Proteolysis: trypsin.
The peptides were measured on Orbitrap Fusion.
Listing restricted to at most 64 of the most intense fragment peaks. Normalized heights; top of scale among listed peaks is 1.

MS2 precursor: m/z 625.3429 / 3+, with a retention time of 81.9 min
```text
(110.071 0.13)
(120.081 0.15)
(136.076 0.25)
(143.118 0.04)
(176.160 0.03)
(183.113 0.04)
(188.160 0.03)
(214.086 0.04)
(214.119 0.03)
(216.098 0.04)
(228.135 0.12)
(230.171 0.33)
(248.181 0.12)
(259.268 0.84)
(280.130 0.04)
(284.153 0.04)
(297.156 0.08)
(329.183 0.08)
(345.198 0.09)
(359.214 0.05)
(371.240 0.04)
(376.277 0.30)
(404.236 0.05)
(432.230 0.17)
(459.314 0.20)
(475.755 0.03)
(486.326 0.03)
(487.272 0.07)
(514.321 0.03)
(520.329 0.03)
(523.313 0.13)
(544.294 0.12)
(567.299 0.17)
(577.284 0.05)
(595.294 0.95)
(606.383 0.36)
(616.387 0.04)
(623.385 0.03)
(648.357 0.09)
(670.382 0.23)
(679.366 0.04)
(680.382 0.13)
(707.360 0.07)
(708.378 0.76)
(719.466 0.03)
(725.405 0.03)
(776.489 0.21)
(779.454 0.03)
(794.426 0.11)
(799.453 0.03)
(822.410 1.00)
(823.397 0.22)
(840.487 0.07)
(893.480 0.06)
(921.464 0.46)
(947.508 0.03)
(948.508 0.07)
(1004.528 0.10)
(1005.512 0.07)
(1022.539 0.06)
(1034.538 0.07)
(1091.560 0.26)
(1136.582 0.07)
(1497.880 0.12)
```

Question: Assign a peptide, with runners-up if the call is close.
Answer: [TMT6plex]-EQGYDVIGIFM[Oxidation]K[TMT6plex], very strong, 99%

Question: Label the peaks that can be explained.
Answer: 120.081 (immonium F) | 136.076 (immonium Y) | 230.171 (cleaved tag) | 359.214 (b(1)) | 376.277 (y(1)) | 459.314 (y(2)-CH4SO) | 487.272 (b(2)) | 523.313 (y(2)) | 544.294 (b(3)) | 606.383 (y(3)-CH4SO) | 670.382 (y(3)) | 679.366 (a(4)) | 707.360 (b(4)) | 719.466 (y(4)-CH4SO) | 776.489 (y(5)-CH4SO) | 840.487 (y(5)) | 1034.538 (b(7)) | 1091.560 (b(8))

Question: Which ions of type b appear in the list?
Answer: b1, b2, b3, b4, b7 and b8.

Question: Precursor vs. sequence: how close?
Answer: From the calculated m/z, 625.3426, an error of +0.4 ppm follows.

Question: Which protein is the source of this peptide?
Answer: tRNA-specific 2-thiouridylase MnmA (mnmA, O35020), residues 29 to 40.

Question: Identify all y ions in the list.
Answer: y1, y2, y3 and y5.